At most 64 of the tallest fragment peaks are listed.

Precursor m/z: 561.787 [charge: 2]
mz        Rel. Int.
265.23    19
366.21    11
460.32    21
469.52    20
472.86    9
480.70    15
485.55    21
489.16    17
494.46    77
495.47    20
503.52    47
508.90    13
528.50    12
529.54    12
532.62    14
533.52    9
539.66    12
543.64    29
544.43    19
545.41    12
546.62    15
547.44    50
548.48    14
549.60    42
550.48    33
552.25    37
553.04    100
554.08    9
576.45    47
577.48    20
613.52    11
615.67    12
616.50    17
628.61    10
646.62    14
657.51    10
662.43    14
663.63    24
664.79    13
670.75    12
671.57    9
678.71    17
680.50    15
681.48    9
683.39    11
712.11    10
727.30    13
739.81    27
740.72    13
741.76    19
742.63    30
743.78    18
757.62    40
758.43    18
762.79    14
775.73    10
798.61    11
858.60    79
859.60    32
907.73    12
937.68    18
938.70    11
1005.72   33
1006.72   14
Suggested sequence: SKDESPLTFV - 99%
Modifications: none | Formula: C50H79N11O18 | Calculated mass: 1121.5605 Da | Backbone bonds with an ion: 6 of 9 | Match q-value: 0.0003 | Precursor neutral mass: 1121.559 Da | Order taken from the database: S1-K2, D3-E4, P6-L7
Assigned peaks: 553.04 -> parent-H2O 2+ | 858.60 -> b8 | 547.44 -> b5 | 503.52 -> b9 2+ | 576.45 -> y5 | 757.62 -> b7 | 1005.72 -> b9 | 859.60 -> b8 isotope | 663.63 -> y6 | 460.32 -> b4 | 577.48 -> y5 isotope | 265.23 -> y2 | 758.43 -> b7 isotope | 1006.72 -> b9 isotope | 548.48 -> b5 isotope | 664.79 -> y6 isotope | 907.73 -> y8 | 366.21 -> y3

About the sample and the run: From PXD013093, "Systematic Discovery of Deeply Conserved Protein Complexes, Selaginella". The sample was sourced from Selaginella moellendorffii. The sample: run type: fraction series; material: green tissue; extract: native protein extract, size exclusion chromatography; fraction: SEC fraction 20. Digest: trypsin. Tandem mass spectra were obtained on Orbitrap Fusion Lumos. Fragment tolerance: 0.5 m/z.